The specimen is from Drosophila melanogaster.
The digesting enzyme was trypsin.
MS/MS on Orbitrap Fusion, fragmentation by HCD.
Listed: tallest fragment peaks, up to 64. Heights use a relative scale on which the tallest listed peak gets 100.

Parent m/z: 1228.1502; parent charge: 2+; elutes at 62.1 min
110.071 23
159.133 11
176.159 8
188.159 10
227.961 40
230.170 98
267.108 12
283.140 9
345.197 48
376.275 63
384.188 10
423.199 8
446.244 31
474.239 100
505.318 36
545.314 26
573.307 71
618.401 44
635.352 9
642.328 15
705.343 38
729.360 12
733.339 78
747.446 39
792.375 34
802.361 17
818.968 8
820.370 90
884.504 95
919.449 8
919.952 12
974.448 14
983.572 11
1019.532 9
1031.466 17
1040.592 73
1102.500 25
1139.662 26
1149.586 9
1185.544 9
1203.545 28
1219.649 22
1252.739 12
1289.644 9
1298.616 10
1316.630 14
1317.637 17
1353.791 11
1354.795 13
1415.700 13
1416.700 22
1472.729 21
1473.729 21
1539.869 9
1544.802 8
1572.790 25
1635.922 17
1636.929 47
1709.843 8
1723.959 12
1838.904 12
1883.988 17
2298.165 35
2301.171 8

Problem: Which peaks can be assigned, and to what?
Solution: 376.275 y1+ | 505.318 y2+ | 618.401 y3+ | 747.446 y4+ | 884.504 y5+ | 983.572 y6+ | 1040.592 y7+ | 1139.662 y8+ | 1252.739 y9+ | 1353.791 y10+ | 1635.922 y14+ | 345.197 b1+ | 474.239 b2+ | 573.307 b3+ | 733.339 b4+ | 820.370 b5+ | 974.448 b7+ | 1031.466 b8+ | 1102.500 b9+ | 1203.545 b10+ | 1316.630 b11+ | 1415.700 b12+ | 1472.729 b13+ | 919.449 b16++ | 802.361 b5-H2O+ | 1185.544 b10-H2O+ | 1298.616 b11-H2O+ | 446.244 a2+ | 545.314 a3+ | 705.343 a4+ | 792.375 a5+ | 267.108 int(HE) | 283.140 int(PGGA) | 384.188 int(PGGAT) | 423.199 int(GVHE) | 110.071 H immonium | 230.170 tag ion | 919.952 b16++ isotope | 1317.637 b11+ isotope | 1354.795 y10+ isotope | 1416.700 b12+ isotope | 1473.729 b13+ isotope

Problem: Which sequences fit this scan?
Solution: [TMT6plex]-DEVC[Carbamidomethyl]SPGGATIVGVHELEK[TMT6plex] - 99%

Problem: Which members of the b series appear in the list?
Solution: b1, b2, b3, b4, b5, b7, b8, b9, b10, b11, b12, b13 and b16.

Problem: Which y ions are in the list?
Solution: y1, y2, y3, y4, y5, y6, y7, y8, y9, y10 and y14.

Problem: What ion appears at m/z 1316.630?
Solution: That's b11+ at m/z 1316.630, in other words the first 11 residues (DEVCSPGGATI), charge 1+.

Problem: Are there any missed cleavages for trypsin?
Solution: None were missed.